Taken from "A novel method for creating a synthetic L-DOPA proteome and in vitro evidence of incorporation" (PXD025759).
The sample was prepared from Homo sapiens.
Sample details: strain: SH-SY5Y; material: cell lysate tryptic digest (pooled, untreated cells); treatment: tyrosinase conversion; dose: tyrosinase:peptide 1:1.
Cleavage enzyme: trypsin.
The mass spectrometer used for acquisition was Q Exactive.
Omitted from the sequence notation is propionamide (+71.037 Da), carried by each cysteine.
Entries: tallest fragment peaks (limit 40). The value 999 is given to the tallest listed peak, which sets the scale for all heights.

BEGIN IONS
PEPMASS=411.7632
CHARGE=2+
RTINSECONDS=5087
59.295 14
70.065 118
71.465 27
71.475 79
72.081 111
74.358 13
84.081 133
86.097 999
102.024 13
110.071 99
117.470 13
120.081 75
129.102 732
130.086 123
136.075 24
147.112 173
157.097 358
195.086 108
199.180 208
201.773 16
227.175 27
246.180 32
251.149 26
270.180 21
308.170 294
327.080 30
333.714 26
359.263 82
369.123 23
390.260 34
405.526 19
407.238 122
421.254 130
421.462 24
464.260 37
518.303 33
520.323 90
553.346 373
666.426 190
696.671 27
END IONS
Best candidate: (carb)-LLGHLVK
Probability: 90%
Precursor error: -0.6 ppm
Explained intensity: 82%
Backbone bonds with an ion: 5 of 6
Ion assignments: 147.11 [y1]; 246.18 [y2]; 359.26 [y3]; 553.35 [y5]; 666.43 [y6]; 333.71 [y6++]; 157.10 [b1]; 270.18 [b2]; 464.26 [b4]; 130.09 [y1-NH3]; 129.10 [a1]; 195.09 [int(GH)]; 251.15 [int(HL)]; 308.17 [int(LGH)]; 407.24 [int(GHLV)]; 421.25 [int(LGHL)]; 72.08 [imm(V)]; 84.08 [imm(K-NH3)]; 86.10 [imm(L/I)]; 110.07 [imm(H)]